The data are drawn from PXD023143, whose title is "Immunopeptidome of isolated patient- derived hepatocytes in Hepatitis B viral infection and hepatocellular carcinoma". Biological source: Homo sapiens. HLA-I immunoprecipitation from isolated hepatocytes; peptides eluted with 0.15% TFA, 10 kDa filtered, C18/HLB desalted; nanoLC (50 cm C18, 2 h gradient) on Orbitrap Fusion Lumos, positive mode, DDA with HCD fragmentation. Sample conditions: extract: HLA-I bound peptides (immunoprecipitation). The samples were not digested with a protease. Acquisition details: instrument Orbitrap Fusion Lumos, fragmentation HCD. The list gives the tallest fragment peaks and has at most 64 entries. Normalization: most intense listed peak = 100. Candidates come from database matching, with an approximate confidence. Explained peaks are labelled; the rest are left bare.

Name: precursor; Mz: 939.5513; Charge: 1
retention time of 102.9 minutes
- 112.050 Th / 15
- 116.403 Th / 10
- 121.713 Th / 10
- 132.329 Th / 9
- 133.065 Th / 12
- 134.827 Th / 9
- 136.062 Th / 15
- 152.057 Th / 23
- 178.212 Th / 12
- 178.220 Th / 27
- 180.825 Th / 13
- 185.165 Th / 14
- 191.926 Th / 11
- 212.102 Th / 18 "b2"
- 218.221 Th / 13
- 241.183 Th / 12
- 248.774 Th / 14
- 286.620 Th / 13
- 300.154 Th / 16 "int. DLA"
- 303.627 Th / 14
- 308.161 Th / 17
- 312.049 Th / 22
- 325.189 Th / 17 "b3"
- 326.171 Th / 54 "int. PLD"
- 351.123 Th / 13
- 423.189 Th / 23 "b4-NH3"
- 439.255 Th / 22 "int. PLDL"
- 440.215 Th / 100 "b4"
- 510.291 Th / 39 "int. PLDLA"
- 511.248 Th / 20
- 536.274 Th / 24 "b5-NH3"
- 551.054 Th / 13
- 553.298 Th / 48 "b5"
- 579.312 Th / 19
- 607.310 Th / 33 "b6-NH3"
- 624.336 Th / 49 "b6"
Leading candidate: NPLDLALAL (99%)
Modified residues: none; Calculated mass: 938.5437 Da; Mass error: +0.4 ppm; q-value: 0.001; Source protein: SURP and G-patch domain-containing protein 2 (SUGP2, Q8IX01); Protein positions: 461-469; Taxon: Homo sapiens; Observed mass: 938.544 Da